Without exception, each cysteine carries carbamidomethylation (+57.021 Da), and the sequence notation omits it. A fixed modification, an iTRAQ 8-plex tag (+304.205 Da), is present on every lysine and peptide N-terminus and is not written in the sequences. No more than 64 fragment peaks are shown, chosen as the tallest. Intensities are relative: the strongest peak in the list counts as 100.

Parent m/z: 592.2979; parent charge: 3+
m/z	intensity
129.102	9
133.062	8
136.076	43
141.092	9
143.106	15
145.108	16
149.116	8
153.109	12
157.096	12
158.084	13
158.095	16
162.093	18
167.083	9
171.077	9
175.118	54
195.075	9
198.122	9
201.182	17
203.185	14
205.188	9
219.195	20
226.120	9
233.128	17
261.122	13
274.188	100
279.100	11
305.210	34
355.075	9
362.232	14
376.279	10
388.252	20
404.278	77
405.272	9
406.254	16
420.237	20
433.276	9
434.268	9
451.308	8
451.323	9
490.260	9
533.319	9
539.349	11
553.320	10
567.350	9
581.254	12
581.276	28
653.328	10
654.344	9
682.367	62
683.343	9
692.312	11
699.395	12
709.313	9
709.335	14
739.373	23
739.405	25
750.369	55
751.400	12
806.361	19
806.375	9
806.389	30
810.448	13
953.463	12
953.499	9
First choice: VYDQTNPYTDVR
Est. probability: 0.99
Precursor error: -6.8 ppm
Cleavages seen: 8 of 11
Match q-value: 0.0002
From protein: ubiquitinyl hydrolase 1 (USP24, A0ABI7ZRG4)
Residues: 2016-2027
Observed mass: 1773.872 Da
Annotated peaks: [(274.188, "y2"), (404.278, "b1"), (682.367, "b3"), (750.369, "y6"), (175.118, "y1"), (136.076, "imm. Y"), (305.210, "intact tag"), (158.095, "y1-NH3"), (539.349, "a2"), (653.328, "y5"), (490.260, "y4"), (567.350, "b2")]

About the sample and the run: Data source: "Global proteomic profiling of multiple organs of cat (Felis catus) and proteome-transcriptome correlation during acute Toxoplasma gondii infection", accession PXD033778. The sample was taken from Felis catus. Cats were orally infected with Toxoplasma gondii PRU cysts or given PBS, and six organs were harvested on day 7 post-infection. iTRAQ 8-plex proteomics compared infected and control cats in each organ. Peptides were generated by digestion with trypsin. Source instrument: TripleTOF 5600.